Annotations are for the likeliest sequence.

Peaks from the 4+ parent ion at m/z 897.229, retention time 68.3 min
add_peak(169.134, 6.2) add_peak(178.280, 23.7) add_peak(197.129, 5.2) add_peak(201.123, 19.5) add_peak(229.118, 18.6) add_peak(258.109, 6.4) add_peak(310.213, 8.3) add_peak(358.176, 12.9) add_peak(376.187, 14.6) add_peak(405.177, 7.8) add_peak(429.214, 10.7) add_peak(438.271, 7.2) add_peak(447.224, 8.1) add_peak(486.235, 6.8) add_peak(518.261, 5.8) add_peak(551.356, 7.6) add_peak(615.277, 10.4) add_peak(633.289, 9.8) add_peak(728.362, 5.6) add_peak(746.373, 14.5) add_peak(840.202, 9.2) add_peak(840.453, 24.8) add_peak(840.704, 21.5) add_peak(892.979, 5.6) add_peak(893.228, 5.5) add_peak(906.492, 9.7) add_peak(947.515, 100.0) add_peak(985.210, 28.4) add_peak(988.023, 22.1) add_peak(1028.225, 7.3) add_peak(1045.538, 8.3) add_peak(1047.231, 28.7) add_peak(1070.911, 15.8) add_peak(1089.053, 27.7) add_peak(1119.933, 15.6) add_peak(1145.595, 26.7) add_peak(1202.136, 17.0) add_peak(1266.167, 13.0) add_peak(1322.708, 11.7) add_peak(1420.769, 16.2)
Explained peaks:
y25+++: 947.515
y28+++: 1047.231
y26+++: 985.210
y19++: 1089.053
y20++: 1145.595
y30++++ iso1: 840.453
y17++: 988.023
y30++++ iso2: 840.704
a2+: 201.123
b2+: 229.118
y21++: 1202.136
y25++: 1420.769
y29+++: 1070.911
y30+++: 1119.933
b3+: 376.187
b7+: 746.373
y22++: 1266.167
b3-H2O+: 358.176
y23++: 1322.708
b4-H2O+: 429.214
b6-H2O+: 615.277
b6+: 633.289
y16++: 906.492
y30++++: 840.202
y18++: 1045.538
int. LPV: 310.213
b4+: 447.224
int. FAGE: 405.177
int. PVLQL: 551.356
y27+++: 1028.225
int. PVLQ: 438.271
b5-H2O+: 486.235
int. AGE: 258.109
int. PV-CO: 169.134
b7-H2O+: 728.362
precursor-NH3++++: 892.979
precursor-NH3++++ iso1: 893.228
int. PV: 197.129
Match: EVFAGELPVLQLLSDYPRPPVQSFEGDRVSIK (0.90)
Formula: C164H257N41O49
Share of listed intensity explained: 95%
Cleavages seen: 14 of 31
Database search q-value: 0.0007
Source protein: Surfactin synthase subunit 1 (srfAA, P27206)
Taxon: Bacillus subtilis

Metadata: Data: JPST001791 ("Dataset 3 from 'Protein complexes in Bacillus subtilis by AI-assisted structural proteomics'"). The biological material was derived from Bacillus subtilis subsp. subtilis str. 168. Recorded for this sample: strain: 168; material: cells, soluble proteome; treatment: in-cell crosslinking with DSSO; extract: crosslinked peptides enriched by cation exchange and size exclusion chromatography. Proteolysis: trypsin. Acquisition was done on Orbitrap Fusion Lumos.